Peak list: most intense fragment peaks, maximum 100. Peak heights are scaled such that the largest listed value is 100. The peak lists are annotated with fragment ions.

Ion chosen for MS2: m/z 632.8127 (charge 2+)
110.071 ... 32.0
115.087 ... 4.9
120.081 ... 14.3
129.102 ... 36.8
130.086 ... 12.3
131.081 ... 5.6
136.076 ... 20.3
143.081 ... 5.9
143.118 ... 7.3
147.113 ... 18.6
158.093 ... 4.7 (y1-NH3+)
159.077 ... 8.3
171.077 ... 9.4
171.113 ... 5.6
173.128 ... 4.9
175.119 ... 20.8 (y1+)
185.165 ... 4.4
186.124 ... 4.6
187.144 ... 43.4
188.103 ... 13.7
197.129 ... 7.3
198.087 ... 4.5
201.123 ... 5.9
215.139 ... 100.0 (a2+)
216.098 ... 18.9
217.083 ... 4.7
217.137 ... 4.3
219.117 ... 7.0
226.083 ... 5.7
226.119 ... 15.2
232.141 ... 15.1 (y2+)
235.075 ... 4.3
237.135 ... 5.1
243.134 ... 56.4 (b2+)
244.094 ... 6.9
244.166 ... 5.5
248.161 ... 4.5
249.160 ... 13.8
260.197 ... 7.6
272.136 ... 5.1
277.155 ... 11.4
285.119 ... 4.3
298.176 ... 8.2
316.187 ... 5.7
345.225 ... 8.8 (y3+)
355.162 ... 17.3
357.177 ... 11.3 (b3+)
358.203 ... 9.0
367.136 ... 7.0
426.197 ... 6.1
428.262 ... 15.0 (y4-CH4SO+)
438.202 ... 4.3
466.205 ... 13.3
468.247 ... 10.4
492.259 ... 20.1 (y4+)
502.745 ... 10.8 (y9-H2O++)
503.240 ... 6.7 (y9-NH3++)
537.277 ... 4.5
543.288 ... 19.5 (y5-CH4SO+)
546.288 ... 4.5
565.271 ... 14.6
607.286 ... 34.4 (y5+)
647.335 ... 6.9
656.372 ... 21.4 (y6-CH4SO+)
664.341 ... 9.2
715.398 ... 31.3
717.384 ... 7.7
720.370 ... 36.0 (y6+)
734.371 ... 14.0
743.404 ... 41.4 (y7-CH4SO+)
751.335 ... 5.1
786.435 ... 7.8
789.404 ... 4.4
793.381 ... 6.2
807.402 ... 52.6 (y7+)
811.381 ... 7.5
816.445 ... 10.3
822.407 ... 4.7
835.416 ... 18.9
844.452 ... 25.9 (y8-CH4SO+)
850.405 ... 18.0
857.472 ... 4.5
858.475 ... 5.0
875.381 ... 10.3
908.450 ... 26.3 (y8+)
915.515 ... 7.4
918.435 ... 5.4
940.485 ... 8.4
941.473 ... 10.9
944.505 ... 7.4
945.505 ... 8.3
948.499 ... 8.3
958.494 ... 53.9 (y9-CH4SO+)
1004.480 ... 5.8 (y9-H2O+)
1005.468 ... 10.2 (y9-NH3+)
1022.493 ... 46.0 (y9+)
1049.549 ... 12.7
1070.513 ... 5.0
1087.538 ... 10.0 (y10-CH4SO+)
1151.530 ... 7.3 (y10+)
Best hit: LENTSLDM(+15.99)LGR (prob. 0.99)
Modifications: oxidation on M8
Calculated mass: 1263.6129 Da
Bonds covered: 10 of 10
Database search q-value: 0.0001
Protein match: Chaperonin GroEL (groL, A0A857DKG4)
Position in protein: 307-317
Protein's organism: Dehalobacter restrictus
Precursor neutral mass: 1263.611 Da
Order taken from the database: none

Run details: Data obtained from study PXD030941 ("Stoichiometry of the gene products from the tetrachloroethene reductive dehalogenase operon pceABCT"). The sample material stems from Dehalobacter restrictus. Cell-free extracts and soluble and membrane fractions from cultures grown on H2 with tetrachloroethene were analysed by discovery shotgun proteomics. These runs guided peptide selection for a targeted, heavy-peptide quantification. The protease used was trypsin. Spectra were recorded on Orbitrap Exploris 480 using HCD fragmentation.